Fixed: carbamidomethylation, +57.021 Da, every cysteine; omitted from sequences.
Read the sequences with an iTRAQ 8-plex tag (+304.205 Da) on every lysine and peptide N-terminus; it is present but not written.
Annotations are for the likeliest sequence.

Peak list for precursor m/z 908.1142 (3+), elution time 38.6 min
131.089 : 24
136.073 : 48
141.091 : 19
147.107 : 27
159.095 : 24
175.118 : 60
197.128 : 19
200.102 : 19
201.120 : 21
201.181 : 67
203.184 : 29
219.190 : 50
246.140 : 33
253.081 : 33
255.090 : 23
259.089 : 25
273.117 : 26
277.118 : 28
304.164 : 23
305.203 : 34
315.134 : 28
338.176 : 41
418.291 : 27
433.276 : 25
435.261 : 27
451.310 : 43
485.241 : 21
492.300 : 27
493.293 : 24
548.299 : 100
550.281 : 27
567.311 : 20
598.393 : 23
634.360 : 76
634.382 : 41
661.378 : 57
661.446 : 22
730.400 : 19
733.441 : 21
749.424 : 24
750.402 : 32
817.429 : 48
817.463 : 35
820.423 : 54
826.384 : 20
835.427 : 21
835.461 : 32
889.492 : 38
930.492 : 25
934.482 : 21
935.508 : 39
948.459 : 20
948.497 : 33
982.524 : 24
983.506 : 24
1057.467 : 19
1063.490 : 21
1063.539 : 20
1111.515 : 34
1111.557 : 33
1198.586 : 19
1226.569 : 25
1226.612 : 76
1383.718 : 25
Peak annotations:
136.073	immonium Y
175.118	y1
200.102	int AAG
433.276	b1
492.300	y4
548.299	b2
634.360	y6
661.378	b3
730.400	b4-H2O
817.429	b5-H2O
820.423	y8
835.461	b5
930.492	y9-H2O
948.497	y9
982.524	b6
1111.557	b7
1198.586	b8
1226.569	y11
Rank 1: QDISSFESGQIYDQADAAGFIR
How sure: near certain
Mods: only the fixed ones
Formula: C112[13C]7H180N31[15N]O41
Theoretical neutral mass: 2721.3189 Da
Error: +0.7 ppm
Bonds covered: 13 of 21
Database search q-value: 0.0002
Order taken from the database: G9-I11, Y12-D13, A15-D16, G19-I21

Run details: The sample was prepared from Arachis hypogaea. The sample: run type: fraction series; material: shell; extract: high-pH reversed-phase peptide fraction; itraq channels: mixed treatment conditions. Protease: trypsin. The spectra were recorded on TripleTOF 5600.